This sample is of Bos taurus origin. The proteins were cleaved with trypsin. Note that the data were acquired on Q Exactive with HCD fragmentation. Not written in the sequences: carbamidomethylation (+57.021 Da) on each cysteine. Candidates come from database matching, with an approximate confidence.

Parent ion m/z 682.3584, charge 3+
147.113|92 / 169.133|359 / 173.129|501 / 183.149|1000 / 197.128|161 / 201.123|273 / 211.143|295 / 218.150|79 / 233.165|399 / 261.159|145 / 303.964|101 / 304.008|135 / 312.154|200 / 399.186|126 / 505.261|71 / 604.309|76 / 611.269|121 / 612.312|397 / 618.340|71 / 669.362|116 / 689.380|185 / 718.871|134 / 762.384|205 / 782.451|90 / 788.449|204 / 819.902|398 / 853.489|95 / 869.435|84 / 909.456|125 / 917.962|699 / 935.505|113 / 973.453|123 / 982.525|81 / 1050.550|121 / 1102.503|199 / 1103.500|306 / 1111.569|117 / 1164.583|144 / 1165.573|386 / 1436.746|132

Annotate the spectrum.
147.113 is y1 +K, 218.150 is y2 +A, 669.362 is y6, 782.451 is y7 +L, 853.489 is y8 +A, 982.525 is y9 +E, 1111.569 is y10 +E, 1436.746 is y13 +PDL, 718.871 is y13(2+), 762.384 is y14(2+) +S, 819.902 is y15(2+) +D, 869.435 is y16(2+) +V, 917.962 is y17(2+) +P, 612.312 is y17(3+), 211.143 is b2 +PI, 201.123 is y2-NH3, 909.456 is y17-NH3(2+), 183.149 is a2, 169.133 is internal PV-CO, 197.128 is internal PV, 312.154 is internal PVD, 399.186 is internal PVDS, 611.269 is internal PVDSPD

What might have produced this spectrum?
  PIPVDSPDLEEALNHSIAK	0.99